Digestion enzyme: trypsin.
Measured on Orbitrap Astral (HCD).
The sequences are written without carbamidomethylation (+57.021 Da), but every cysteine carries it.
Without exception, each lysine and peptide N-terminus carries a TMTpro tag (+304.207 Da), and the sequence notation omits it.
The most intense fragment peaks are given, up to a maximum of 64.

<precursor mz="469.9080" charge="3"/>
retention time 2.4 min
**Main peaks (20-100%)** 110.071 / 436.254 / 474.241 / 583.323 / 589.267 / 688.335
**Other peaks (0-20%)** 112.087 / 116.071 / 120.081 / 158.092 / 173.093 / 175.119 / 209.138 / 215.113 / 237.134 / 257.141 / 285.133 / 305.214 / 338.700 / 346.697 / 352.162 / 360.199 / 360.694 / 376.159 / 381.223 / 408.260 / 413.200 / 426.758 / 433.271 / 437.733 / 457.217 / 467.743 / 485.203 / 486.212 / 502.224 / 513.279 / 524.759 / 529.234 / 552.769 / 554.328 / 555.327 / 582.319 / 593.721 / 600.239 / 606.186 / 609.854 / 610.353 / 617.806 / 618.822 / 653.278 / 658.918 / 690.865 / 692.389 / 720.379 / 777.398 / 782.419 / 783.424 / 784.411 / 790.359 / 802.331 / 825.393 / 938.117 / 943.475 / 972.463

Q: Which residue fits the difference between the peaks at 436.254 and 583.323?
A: The match is phenylalanine (F): gap 147.069, residue mass 147.068.

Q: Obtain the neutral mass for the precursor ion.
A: Take the m/z, subtract 1.00728, multiply what remains by 3, and you get 1406.702 Da.

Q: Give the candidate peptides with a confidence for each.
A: MFHVDNGAGR
Assignment confidence: almost certain

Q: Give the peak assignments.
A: y1 175.119 | y4 360.199 | y5 474.241 | y6 589.267 | y7 688.335 | y8 825.393 | y8++ 413.200 | y9 972.463 | b1 436.254 | b2 583.323 | b3 720.379 | b3++ 360.694 | b5++ 467.743 | b6++ 524.759 | y1-NH3 158.092 | y2-NH3 215.113 | y5-NH3 457.217 | a1 408.260 | a2 555.327 | a3 692.389 | int HV-CO 209.138 | int HV 237.134 | int FH-CO 257.141 | int FH 285.133 | int HVD 352.162 | immonium H 110.071 | immonium R-NH3 112.087 | immonium F 120.081 | tag ion 305.214